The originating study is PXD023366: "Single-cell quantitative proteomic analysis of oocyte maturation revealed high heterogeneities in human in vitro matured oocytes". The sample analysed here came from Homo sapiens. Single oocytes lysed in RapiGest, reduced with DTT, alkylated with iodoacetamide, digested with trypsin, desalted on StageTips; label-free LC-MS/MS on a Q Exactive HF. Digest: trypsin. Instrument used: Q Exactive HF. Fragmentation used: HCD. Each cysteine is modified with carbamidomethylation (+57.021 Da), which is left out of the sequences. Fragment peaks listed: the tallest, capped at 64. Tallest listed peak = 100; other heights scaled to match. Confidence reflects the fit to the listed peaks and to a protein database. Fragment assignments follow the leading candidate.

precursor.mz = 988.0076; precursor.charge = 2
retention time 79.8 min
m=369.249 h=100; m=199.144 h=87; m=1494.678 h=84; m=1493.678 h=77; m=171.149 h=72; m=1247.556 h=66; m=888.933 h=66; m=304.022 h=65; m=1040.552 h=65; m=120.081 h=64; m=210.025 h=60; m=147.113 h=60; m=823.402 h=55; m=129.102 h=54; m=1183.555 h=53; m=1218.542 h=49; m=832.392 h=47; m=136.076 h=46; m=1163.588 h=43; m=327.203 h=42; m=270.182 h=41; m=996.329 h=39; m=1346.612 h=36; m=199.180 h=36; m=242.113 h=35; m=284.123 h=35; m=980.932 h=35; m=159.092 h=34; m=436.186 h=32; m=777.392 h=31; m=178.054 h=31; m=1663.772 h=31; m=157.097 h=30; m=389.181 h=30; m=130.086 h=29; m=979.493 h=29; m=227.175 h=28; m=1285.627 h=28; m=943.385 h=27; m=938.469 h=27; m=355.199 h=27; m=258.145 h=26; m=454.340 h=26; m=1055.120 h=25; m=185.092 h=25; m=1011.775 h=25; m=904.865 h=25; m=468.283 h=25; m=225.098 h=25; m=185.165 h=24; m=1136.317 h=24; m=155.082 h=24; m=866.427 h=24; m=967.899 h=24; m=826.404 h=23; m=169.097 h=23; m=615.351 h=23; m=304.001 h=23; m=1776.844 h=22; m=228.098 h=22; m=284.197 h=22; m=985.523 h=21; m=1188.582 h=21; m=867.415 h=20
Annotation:
mz,ion
147.113,y_1 +K
1218.542,y_10
1346.612,y_11 +Q
1493.678,y_12 +F
1663.772,y_14 +GI
832.392,y_14^2+
1776.844,y_15 +L
888.933,y_15^2+
938.469,y_16^2+ +V
199.144,b_2 +VV
369.249,b_4 +LG
129.102,y_1-18
130.086,y_1-17
171.149,a_2
979.493,precursor-17^2+
270.182,int VLG
284.197,int LGI
120.081,imm F
1494.678,y_12 M+1
Peptide call: VVLGIFQTMNLTSLCEK plus a sodium ion in place of a proton (+21.982 Da), site not determined, 90%
Protein match: NACHT, LRR and PYD domains-containing protein 13 (NLRP13, Q86W25) | Location: 84-100 | Taxon: Homo sapiens